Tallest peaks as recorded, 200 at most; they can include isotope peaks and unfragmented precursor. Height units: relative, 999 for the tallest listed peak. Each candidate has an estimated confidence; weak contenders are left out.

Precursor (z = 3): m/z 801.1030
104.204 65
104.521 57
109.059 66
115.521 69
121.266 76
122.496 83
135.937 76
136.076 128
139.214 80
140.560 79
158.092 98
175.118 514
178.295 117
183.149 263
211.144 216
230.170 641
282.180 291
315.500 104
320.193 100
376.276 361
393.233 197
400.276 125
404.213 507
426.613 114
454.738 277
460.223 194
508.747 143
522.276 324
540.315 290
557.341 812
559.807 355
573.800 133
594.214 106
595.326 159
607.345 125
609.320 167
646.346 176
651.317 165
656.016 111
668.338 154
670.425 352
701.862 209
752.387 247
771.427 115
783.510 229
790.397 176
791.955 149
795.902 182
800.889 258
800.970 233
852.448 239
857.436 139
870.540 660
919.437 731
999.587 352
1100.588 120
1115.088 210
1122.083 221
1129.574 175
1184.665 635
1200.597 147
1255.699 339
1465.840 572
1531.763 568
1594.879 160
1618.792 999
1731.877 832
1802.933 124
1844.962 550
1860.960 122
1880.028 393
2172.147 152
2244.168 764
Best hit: (+229.16)-YEEREPLAGQESLLPLATR (0.99)
Modifications: a TMT 6/10/11-plex tag on the N-terminus
Mass error: +0.8 ppm
Matched intensity: 68%
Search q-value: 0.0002
Measured neutral mass: 2400.287 Da
Order not fixed by the main ion series: P6-L7, G9-Q10, P15-T18
Peak assignments: y1 at 175.118, y5 at 557.341, y6 at 670.425, y7 at 783.510, y8 at 870.540, y9 at 999.587, y11 at 1184.665, y12 at 1255.699, y14 at 1465.840, y15 at 1594.879, y17 at 1880.028, b1 at 393.233, b2 at 522.276, b3 at 651.317, b4^2 at 404.213, b7^2 at 573.800, b8^2 at 609.320, b10^2 at 701.862, b11 at 1531.763, b12 at 1618.792, b13 at 1731.877, b14 at 1844.962, y1-NH3 at 158.092, y5-NH3 at 540.315, b4-NH3 at 790.397, b5-NH3 at 919.437, b5-NH3^2 at 460.223, b6-NH3^2 at 508.747, b7-NH3 at 1129.574, b13-H2O^2 at 857.436, int(PL-CO) at 183.149, int(PL) at 211.144, int(PLA) at 282.180, Imm-Y at 136.076, whole tag at 230.170

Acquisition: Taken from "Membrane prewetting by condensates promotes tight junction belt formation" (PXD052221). The sample analysed here came from Canis lupus familiaris. Experimental condition: strain: MDCK-II. For digestion, trypsin was used. Analysis was carried out on Orbitrap Fusion Lumos.